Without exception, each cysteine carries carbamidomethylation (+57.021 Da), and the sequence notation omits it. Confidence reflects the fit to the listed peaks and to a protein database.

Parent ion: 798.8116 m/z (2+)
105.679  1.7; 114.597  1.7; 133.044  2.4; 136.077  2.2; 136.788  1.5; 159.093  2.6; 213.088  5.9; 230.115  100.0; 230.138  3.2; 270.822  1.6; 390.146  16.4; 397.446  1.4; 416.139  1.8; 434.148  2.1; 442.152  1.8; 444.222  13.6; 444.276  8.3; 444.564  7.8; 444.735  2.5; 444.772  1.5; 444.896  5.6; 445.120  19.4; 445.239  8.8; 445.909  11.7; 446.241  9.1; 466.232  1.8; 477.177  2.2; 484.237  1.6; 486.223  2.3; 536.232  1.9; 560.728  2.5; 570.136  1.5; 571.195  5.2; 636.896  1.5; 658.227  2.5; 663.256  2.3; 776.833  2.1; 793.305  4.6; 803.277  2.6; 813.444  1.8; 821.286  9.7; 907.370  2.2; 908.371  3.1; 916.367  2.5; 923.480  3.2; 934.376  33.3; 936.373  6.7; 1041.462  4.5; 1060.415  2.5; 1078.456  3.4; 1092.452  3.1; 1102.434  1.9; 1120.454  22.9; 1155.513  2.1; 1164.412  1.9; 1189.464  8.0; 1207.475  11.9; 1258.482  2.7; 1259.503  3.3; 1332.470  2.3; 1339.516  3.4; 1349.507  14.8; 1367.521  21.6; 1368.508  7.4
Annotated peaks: 230.115: y2 +PN, 390.146: y3 +C, 477.177: y4 +S, 663.256: y5 +W, 442.152: b4, 571.195: b5 +E, 658.227: b6 +S, 821.286: b7 +Y, 934.376: b8 +L, 1120.454: b9 +W, 560.728: b9²⁺, 1207.475: b10 +S, 1367.521: b11 +C, 213.088: y2-NH3, 803.277: b7-H2O, 916.367: b8-H2O, 1102.434: b9-H2O, 1349.507: b11-H2O, 133.044: a1, 1339.516: a11, 416.139: int WSC-H2O, 434.148: int WSC, 136.077: imm(Y), 159.093: imm(W)
Proposed sequence: CSGHESYLWSCPN (confidence 99%)
PTMs: only the fixed ones; Chemical formula: C67H93N19O23S2; Calculated mass: 1595.6133 Da; Precursor error: -2.9 ppm; Bonds covered: 8 of 12; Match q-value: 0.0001; Protein match: Scavenger receptor cysteine-rich domain-containing protein DMBT1 (DMBT1, Q9UGM3); Neutral mass: 1595.609 Da; Peptide ends: one end was not made by the enzyme; Residues the ladder does not order: C1-H4, P12-N13

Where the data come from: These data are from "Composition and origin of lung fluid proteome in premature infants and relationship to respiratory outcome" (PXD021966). The sample was taken from Homo sapiens. Recorded for this sample: material: tracheal aspirate; clinical group: intubated premature infant with lung injury. Digestion protease: trypsin. MS2 spectra: HCD, acquired on Q Exactive.